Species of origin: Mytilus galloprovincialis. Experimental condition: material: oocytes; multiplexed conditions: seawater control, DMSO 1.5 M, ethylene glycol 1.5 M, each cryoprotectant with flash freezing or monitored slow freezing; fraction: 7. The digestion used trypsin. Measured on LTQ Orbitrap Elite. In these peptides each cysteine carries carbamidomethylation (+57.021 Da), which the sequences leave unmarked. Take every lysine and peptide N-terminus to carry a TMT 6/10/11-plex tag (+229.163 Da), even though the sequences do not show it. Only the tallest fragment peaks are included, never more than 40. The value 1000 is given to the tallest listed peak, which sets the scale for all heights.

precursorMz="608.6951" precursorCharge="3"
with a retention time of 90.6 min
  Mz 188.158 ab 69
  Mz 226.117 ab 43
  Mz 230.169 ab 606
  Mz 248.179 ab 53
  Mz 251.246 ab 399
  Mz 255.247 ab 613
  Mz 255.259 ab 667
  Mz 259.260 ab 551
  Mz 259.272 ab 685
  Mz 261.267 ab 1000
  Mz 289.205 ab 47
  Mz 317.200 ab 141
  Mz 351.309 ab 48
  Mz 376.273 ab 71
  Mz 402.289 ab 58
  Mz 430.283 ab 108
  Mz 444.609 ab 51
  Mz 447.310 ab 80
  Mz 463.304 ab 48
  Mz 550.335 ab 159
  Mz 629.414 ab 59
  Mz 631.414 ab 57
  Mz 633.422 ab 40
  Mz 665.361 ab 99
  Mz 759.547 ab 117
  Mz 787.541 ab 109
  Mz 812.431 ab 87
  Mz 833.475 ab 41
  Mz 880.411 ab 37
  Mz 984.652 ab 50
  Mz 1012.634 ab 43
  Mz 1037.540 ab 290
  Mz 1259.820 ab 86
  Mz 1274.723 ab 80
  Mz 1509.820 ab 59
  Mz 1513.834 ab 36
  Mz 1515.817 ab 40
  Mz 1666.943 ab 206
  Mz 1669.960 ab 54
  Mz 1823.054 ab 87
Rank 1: SLKPQFDSSK (very strong)
Error: -6.9 ppm; Bond coverage: 8 of 9; Source protein: Thioredoxin domain-containing protein 12 (MGAL_10B077121, A0A8B6BXD2); Location: 97-106; Protein's organism: Mytilus galloprovincialis; Observed mass: 1823.063 Da; Stretches of unproven order: P4-Q5
Assignments: 230.17 -> tag ion, 289.21 -> a1, 317.20 -> b1, 376.27 -> y1, 402.29 -> a2, 430.28 -> b2, 463.30 -> y2, 550.34 -> y3, 665.36 -> y4, 759.55 -> a3, 787.54 -> b3, 812.43 -> y5, 1037.54 -> y7